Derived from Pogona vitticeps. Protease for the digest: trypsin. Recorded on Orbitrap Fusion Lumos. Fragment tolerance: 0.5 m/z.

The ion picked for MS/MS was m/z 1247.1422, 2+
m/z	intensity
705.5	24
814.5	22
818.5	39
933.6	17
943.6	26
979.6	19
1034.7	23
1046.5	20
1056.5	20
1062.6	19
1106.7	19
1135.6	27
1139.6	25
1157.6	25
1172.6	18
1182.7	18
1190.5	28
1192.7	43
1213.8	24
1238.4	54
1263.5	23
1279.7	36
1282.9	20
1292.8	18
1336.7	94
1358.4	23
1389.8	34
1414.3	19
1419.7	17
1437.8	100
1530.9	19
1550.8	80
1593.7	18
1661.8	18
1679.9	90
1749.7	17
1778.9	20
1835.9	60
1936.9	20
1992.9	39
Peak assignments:
705.5,y6+
818.5,y7+
933.6,y8+
1034.7,y9+
1135.6,y10+
1192.7,y11+
1279.7,y12+
1336.7,y13+
1437.8,y14+
1550.8,y15+
1679.9,y16+
1778.9,y17+
1835.9,y18+
1936.9,y19+
1190.5,y23++
814.5,b8+
943.6,b9+
1056.5,b10+
1157.6,b11+
1419.7,y14-H2O+
1661.8,y16-H2O+
1139.6,b11-H2O+
1238.4,parent-H2O++
Ranking:
1) IKEEGTGVELTGSGTTDITQTLSR, 0.99
Molecular formula: C103H177N29O42
Error: +3.7 ppm
Backbone bonds with an ion: 15 of 23
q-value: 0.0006
Order not fixed by the main ion series: K2-G5, T19-R24